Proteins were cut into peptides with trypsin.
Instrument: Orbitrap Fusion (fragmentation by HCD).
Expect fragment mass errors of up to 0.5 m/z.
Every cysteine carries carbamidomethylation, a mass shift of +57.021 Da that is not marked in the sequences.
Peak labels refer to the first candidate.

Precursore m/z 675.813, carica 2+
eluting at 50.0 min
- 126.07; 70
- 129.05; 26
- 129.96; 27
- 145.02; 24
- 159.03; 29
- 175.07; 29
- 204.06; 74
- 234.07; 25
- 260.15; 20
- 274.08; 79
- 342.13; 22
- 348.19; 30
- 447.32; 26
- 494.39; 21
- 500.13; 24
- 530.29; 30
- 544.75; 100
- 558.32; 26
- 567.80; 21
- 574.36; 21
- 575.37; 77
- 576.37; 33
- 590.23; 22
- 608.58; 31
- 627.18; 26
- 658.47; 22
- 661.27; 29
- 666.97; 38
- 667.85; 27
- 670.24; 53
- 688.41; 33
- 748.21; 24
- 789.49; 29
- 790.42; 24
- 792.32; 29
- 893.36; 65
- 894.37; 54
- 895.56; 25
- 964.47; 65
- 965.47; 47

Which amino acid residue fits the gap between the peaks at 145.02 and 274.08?
Observed difference: 129.06. Matching residue: glutamate (E). Residue mass: 129.04.

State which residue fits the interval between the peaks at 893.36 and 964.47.
Observed 71.11, residue mass 71.04, matched to alanine (A).

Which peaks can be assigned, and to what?
175.07 [y1]; 661.27 [y5]; 792.32 [y6]; 893.36 [y7]; 447.32 [y7^2]; 964.47 [y8]; 145.02 [b2]; 274.08 [b3]; 530.29 [y9-H2O^2]; 666.97 [parent-H2O^2]; 965.47 [y8 M+1]

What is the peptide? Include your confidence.
SGELATMDELER, almost certain

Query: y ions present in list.
y1, y5, y6, y7 and y8.

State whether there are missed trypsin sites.
No site was missed.

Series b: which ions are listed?
b2 and b3.

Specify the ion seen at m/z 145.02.
The peak at m/z 145.02 belongs to b2, i.e. the first 2 residues (SG), charge 1+.